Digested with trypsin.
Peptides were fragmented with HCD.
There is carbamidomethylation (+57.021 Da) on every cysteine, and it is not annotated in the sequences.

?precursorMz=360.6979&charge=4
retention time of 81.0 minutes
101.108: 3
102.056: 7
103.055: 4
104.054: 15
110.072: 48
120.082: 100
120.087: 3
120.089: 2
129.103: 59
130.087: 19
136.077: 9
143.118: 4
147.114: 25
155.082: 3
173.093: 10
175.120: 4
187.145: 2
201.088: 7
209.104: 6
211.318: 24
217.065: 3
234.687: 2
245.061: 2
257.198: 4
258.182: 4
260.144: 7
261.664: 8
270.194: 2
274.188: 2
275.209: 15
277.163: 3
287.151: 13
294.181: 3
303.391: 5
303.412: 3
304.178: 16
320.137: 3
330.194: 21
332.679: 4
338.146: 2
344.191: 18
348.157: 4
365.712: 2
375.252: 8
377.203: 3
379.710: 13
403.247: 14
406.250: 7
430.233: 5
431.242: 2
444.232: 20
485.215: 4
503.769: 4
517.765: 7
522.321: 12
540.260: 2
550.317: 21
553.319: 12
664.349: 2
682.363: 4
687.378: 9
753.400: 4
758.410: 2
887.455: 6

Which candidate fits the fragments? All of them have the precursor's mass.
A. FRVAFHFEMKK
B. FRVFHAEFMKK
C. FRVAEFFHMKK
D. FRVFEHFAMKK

It is B, FRVFHAEFMKK. Matched b and y ions by option: 9 for A, 18 for B, 6 for C and 7 for D.

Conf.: 99%
Fragment assignments: imm. F at 120.082, y1-H2O at 129.103, imm. H at 110.072, y1 at 147.114, b4 at 550.317, b7²⁺ at 444.232, y1-NH3 at 130.087, b5²⁺ at 344.191, b2 at 304.178, y2 at 275.209, imm. M at 104.054, b3 at 403.247, b2-NH3 at 287.151, b6²⁺ at 379.710, a4 at 522.321, y4 at 553.319, int. AE-CO at 173.093, b5 at 687.378, a3 at 375.252, y3 at 406.250, b8²⁺ at 517.765, int. AE at 201.088, imm. E at 102.056, int. MK at 260.144, int. HA at 209.104, b7 at 887.455, y2-NH3 at 258.182, y2-H2O at 257.198, y5 at 682.363, y5-H2O²⁺ at 332.679, y6 at 753.400, int. FHAE at 485.215, int. AEF at 348.157, y4²⁺ at 277.163, y6²⁺ at 377.203, imm. K at 101.108, int. HAE-H2O at 320.137, b6 at 758.410, int. HAE at 338.146, y5-H2O at 664.349